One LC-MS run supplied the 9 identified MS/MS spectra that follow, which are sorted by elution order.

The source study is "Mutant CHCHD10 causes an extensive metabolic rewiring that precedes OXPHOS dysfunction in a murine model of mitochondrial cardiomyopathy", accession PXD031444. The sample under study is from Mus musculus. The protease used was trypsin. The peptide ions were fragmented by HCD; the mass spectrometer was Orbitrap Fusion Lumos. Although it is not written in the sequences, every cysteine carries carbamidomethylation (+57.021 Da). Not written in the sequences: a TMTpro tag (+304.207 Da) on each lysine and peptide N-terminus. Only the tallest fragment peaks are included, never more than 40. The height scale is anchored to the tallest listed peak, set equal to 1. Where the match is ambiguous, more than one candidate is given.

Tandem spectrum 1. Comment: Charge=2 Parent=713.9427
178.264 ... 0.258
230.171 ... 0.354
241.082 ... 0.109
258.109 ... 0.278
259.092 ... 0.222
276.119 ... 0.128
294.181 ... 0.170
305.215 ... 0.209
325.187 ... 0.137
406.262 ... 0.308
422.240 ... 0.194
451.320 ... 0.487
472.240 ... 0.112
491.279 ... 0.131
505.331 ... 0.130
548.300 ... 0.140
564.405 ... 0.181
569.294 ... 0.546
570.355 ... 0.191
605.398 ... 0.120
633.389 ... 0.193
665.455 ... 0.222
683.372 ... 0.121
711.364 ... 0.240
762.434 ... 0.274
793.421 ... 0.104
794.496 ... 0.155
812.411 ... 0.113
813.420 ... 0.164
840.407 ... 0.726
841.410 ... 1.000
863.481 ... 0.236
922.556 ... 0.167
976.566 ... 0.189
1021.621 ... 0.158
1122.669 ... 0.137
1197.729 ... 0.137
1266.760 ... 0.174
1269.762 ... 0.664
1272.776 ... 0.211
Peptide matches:
1. TVQETLK: almost certain, 99%
Calculated mass: 1425.8688 Da
Protein's organism: Mus musculus
Order taken from the database: none
Fragment assignments: 451.320 [y1], 564.405 [y2], 665.455 [y3], 794.496 [y4], 922.556 [y5], 1021.621 [y6], 406.262 [b1], 505.331 [b2], 633.389 [b3], 762.434 [b4], 863.481 [b5], 976.566 [b6], 605.398 [a3], 472.240 [int QETL], 305.215 [tag ion]

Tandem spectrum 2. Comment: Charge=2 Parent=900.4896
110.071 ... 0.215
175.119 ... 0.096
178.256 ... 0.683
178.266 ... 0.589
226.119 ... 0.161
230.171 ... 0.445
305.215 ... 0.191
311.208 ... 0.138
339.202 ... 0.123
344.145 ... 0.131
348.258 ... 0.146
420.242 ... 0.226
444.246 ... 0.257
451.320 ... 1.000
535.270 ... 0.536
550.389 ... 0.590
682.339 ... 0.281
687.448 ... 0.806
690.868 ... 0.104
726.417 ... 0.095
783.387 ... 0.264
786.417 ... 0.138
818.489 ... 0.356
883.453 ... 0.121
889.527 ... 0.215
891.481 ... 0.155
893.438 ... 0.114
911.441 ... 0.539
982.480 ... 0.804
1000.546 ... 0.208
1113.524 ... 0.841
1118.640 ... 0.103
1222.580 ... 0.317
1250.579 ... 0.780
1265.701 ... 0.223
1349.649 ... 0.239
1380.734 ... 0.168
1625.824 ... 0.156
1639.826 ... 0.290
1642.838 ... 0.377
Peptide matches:
1. DDFTQAMHVK: almost certain, 99%
Calculated mass: 1798.9533 Da
Protein's organism: Mus musculus
Order taken from the database: none
Fragment assignments: 451.320 [y1], 550.389 [y2], 687.448 [y3], 818.489 [y4], 889.527 [y5], 1118.640 [y7], 1265.701 [y8], 1380.734 [y9], 690.868 [y9++], 420.242 [b1], 535.270 [b2], 682.339 [b3], 783.387 [b4], 911.441 [b5], 982.480 [b6], 1113.524 [b7], 1250.579 [b8], 1349.649 [b9], 893.438 [b5-H2O], 883.453 [a5], 1222.580 [a8], 891.481 [parent-H2O++], 110.071 [imm(H)], 305.215 [tag ion]

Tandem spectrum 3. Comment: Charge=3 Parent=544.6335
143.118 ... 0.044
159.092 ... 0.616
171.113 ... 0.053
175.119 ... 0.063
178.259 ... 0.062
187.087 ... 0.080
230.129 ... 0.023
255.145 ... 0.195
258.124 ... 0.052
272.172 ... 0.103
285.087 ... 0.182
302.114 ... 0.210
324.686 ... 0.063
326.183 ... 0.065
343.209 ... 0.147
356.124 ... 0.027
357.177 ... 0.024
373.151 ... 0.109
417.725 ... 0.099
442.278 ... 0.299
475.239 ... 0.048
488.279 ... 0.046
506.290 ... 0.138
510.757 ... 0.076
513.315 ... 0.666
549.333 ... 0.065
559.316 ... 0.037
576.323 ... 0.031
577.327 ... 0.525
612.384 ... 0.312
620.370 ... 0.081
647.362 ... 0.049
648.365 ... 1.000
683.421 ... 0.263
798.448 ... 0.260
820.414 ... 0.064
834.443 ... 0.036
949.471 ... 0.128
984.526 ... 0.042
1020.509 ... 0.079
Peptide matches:
1. GGSAAWDAVAVAPR: almost certain, 99%
Calculated mass: 1630.8752 Da
Protein's organism: Mus musculus
Order taken from the database: G1-S3
Fragment assignments: 175.119 [y1], 272.172 [y2], 343.209 [y3], 442.278 [y4], 513.315 [y5], 612.384 [y6], 683.421 [y7], 798.448 [y8], 984.526 [y9], 506.290 [b3], 577.327 [b4], 648.365 [b5], 834.443 [b6], 949.471 [b7], 1020.509 [b8], 255.145 [y2-NH3], 326.183 [y3-NH3], 488.279 [b3-H2O], 559.316 [b4-H2O], 549.333 [a4], 620.370 [a5], 143.118 [int AV-CO], 171.113 [int AV], 230.129 [int AW-CO], 258.124 [int AW], 302.114 [int WD], 357.177 [int DAVA], 373.151 [int AWD], 159.092 [imm(W)]

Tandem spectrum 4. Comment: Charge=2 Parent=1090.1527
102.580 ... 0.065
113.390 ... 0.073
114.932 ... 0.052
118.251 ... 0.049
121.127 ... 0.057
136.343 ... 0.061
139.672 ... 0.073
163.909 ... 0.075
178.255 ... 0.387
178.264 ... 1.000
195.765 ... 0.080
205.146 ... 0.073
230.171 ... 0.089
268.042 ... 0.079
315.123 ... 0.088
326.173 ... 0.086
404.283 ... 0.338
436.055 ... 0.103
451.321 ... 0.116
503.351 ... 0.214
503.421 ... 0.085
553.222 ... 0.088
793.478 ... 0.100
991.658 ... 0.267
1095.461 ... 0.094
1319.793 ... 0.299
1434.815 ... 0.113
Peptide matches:
1. VVIEDGVGDAVLTRK: highly likely, 90%
Calculated mass: 2178.2869 Da
Protein's organism: Mus musculus
Order taken from the database: I3-E4, G6-D9, A10-R14
Fragment assignments: 451.321 [y1], 991.658 [y6], 1319.793 [y10], 1434.815 [y11], 404.283 [b1], 503.351 [b2]

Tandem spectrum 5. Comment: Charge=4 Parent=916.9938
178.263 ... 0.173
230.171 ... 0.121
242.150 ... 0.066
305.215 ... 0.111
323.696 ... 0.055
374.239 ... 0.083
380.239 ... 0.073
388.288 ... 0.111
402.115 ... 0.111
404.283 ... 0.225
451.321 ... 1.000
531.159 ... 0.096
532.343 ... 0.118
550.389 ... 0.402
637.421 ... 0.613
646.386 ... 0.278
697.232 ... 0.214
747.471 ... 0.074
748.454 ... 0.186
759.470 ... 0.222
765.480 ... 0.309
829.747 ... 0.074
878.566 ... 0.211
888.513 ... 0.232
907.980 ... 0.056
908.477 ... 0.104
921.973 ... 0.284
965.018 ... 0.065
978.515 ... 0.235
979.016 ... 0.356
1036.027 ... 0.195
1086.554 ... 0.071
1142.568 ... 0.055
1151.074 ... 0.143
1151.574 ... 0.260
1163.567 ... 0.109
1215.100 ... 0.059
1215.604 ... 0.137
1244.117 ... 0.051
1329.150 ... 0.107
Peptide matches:
1. VQNIECDSCKIDTEQGTSILQSVK: almost certain, 99%
Calculated mass: 3663.9269 Da
Protein's organism: Mus musculus
Order taken from the database: C6-D7, S8-K10, G16-I19
Fragment assignments: 451.321 [y1], 550.389 [y2], 637.421 [y3], 765.480 [y4], 878.566 [y5], 404.283 [b1], 532.343 [b2], 646.386 [b3], 759.470 [b4], 888.513 [b5], 1163.567 [b7], 921.973 [b10++], 978.515 [b11++], 1036.027 [b12++], 1086.554 [b13++], 1151.074 [b14++], 1215.100 [b15++], 747.471 [y4-H2O], 748.454 [y4-NH3], 374.239 [y4-H2O++], 1142.568 [b14-NH3++], 1329.150 [b18-NH3++], 242.150 [int LQ], 305.215 [tag ion], 979.016 [b11++ isotope], 1151.574 [b14++ isotope], 1215.604 [b15++ isotope]

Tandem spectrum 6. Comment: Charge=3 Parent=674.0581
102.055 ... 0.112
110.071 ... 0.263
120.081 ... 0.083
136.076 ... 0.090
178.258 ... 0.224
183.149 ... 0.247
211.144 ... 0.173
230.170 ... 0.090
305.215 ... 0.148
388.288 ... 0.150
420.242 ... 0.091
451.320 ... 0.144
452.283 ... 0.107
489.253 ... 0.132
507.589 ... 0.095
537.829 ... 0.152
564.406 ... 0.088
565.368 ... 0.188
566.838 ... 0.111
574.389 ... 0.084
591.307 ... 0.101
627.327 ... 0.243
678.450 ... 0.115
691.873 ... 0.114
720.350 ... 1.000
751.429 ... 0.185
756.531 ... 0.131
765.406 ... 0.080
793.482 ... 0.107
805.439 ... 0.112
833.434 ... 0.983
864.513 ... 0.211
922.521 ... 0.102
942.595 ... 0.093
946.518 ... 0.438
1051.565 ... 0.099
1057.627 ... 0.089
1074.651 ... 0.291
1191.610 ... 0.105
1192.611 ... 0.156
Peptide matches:
1. DNGELLPILKGEN: almost certain, 99%
Calculated mass: 2019.1498 Da
Protein's organism: Mus musculus
Order taken from the database: N2-G3, P7-I8, K10-N13
Fragment assignments: 751.429 [y4], 864.513 [y5], 1074.651 [y7], 537.829 [y7++], 420.242 [b1], 591.307 [b3], 720.350 [b4], 833.434 [b5], 946.518 [b6], 1057.627 [y7-NH3], 805.439 [a5], 183.149 [int LP-CO], 211.144 [int LP], 756.531 [int PILK], 942.595 [int PILKGE], 102.055 [imm(E)], 305.215 [tag ion]

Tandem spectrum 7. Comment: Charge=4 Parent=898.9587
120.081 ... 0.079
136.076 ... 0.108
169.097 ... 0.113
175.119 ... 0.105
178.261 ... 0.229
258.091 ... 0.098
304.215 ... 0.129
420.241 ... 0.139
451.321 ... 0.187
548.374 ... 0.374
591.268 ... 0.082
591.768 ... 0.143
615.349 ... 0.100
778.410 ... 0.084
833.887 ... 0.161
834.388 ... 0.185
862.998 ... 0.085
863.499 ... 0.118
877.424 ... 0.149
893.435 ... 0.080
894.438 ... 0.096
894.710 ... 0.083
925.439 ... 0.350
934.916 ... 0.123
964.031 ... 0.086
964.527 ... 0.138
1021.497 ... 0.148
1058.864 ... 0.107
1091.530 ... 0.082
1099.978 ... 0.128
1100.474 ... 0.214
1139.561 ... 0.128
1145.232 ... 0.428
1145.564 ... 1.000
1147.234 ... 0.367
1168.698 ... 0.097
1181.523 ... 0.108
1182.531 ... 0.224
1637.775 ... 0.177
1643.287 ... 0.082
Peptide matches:
1. DSMTVCWNRPDSDGGSEIIGYIVEKR: highly likely, 90%
Calculated mass: 3591.7947 Da
Protein's organism: Mus musculus
Order taken from the database: S2-D11, S12-D13, G14-E17, G20-E24
Fragment assignments: 175.119 [y1], 304.215 [y2++], 1168.698 [y7], 862.998 [y13++], 964.031 [y15++], 420.241 [b1], 833.887 [b11++], 934.916 [b13++], 1099.978 [b17++], 136.076 [imm(Y)], 834.388 [b11++ isotope], 863.499 [y13++ isotope], 964.527 [y15++ isotope], 1100.474 [b17++ isotope]

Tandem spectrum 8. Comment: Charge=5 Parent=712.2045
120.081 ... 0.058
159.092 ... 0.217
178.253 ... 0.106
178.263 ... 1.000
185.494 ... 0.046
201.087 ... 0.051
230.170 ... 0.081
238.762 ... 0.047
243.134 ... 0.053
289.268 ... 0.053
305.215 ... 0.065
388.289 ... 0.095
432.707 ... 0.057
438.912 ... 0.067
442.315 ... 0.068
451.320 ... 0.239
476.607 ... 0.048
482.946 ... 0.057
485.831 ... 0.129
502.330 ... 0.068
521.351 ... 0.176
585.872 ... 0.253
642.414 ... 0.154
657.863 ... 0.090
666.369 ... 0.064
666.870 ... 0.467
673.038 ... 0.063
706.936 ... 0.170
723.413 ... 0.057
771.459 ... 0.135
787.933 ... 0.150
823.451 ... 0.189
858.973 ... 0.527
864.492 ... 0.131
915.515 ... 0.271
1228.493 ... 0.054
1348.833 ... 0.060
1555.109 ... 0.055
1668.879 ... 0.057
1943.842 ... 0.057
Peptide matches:
1. EYDTSKIEAALWEEIEASKK: almost certain, 99%
Calculated mass: 3555.9819 Da
Protein's organism: Mus musculus
Order taken from the database: E1-K6
Fragment assignments: 451.320 [y1], 442.315 [y2++], 485.831 [y3++], 521.351 [y4++], 585.872 [y5++], 642.414 [y6++], 706.936 [y7++], 771.459 [y8++], 864.492 [y9++], 666.870 [b6++], 723.413 [b7++], 787.933 [b8++], 823.451 [b9++], 858.973 [b10++], 915.515 [b11++], 657.863 [b6-H2O++], 201.087 [int EA], 243.134 [int IE], 159.092 [imm(W)], 305.215 [tag ion]

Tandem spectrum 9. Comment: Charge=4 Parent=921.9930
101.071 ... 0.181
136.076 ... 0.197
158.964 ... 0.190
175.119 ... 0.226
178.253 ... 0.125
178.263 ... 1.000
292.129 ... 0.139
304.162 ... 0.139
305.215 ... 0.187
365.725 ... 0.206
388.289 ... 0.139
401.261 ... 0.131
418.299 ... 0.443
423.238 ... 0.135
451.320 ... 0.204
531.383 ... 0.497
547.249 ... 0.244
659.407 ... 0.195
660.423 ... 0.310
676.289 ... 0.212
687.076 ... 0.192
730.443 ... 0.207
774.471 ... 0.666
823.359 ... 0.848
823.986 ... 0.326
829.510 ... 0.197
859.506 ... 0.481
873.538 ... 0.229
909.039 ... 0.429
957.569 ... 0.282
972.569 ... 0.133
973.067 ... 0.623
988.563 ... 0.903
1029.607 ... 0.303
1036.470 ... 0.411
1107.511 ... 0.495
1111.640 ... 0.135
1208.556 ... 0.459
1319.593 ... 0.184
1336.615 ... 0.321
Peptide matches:
1. LIENVDPEKAVQLYQQTANVFENEER: almost certain, 99%
Calculated mass: 3683.9292 Da
Protein's organism: Mus musculus
Order taken from the database: P7-K9, Y14-Q15, N19-V20, N23-E24
Fragment assignments: 175.119 [y1], 304.162 [y2], 547.249 [y4], 676.289 [y5], 823.359 [y6], 1036.470 [y8], 1107.511 [y9], 1208.556 [y10], 1336.615 [y11], 418.299 [b1], 531.383 [b2], 660.423 [b3], 774.471 [b4], 873.538 [b5], 988.563 [b6], 823.986 [b9++], 859.506 [b10++], 909.039 [b11++], 973.067 [b12++], 1029.607 [b13++], 1319.593 [y11-NH3], 292.129 [int YQ], 659.407 [int PEK], 730.443 [int PEKA], 829.510 [int PEKAV], 957.569 [int PEKAVQ], 101.071 [imm(Q)], 136.076 [imm(Y)], 305.215 [tag ion]